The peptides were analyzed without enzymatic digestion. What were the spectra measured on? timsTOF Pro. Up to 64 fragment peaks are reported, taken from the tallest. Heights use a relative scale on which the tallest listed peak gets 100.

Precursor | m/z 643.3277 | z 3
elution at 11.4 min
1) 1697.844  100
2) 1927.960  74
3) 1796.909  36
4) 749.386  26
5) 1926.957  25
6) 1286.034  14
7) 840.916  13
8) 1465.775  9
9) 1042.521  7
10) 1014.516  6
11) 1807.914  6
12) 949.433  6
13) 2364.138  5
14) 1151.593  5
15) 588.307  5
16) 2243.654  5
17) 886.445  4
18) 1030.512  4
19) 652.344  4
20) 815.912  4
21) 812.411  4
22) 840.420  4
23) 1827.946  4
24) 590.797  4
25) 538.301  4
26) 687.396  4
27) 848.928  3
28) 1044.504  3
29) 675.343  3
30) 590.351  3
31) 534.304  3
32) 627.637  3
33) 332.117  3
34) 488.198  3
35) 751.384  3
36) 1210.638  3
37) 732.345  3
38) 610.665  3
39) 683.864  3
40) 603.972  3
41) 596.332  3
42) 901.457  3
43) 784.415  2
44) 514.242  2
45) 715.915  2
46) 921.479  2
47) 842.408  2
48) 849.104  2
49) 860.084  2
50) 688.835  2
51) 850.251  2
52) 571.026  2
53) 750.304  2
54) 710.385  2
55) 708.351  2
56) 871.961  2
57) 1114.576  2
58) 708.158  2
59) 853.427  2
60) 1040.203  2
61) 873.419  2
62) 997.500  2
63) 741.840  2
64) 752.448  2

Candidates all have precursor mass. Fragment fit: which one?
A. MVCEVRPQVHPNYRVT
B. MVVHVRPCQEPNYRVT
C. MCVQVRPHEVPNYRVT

Option A, MVCEVRPQVHPNYRVT. Count of matched b and y ions: 10 for A, 5 for B and 5 for C.

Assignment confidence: almost certain
Marked peaks: y4+ = 538.301, y5+ = 652.344, y6+ = 749.386, y7+ = 886.445, y10+ = 1210.638, y11++ = 683.864, y12+ = 1465.775, y14+ = 1697.844, y15+ = 1796.909, b9+ = 1042.521, y11-NH3++ = 675.343, y14-H2O++ = 840.420, y14-NH3++ = 840.916, a9+ = 1014.516, prec+ = 1927.960